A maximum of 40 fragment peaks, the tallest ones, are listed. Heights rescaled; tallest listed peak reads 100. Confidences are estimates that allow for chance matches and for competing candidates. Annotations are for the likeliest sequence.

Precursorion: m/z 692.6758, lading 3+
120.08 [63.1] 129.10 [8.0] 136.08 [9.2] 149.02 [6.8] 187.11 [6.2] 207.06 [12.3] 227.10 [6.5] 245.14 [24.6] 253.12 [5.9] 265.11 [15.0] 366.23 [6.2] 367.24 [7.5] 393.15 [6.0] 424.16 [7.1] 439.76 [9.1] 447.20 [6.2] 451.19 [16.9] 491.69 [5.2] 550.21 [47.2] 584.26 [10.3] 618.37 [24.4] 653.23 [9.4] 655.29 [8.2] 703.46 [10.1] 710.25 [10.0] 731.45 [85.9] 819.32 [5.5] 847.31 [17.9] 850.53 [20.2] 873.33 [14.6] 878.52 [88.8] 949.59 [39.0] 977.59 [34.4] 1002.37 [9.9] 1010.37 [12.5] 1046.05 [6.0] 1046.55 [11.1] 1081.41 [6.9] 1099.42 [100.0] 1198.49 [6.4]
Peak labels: y_2 253.12 | y_4 447.20 | y_5 584.26 | y_6 655.29 | y_8 873.33 | y_9 1002.37 | y_10 1099.42 | y_10 2+ 550.21 | y_11 1198.49 | b_3 367.24 | b_6 618.37 | b_7 731.45 | b_7 2+ 366.23 | b_8 878.52 | b_8 2+ 439.76 | b_9 977.59 | y_10-H2O 1081.41 | a_7 703.46 | a_8 850.53 | a_9 949.59 | internal-PE 227.10 | internal-PECDAH 653.23 | imm(F) 120.08 | imm(Y) 136.08
First choice: RPIPPGLFVPECDAHGHYA
Confidence: 99%
Molecular formula: C95H138N26O25S
Monoisotopic mass: 2075.0047 Da
Mass error: +0.4 ppm
Share of listed intensity explained: 79%
Backbone bonds with an ion: 11 of 18
Protein match: Nidogen-1 (NID1, P14543)
Position in protein: 867-885

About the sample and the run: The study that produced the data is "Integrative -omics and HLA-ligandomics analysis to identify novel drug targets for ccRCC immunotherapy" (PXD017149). Organism of origin: Homo sapiens. The sample: material: tumor tissue; clinical group: clear cell renal cell carcinoma; extract: HLA class II peptides (Tü39 and L243 immunoprecipitation). Protease treatment was omitted before the peptides were measured. The instrument in this experiment was LTQ Orbitrap; ions were fragmented by HCD.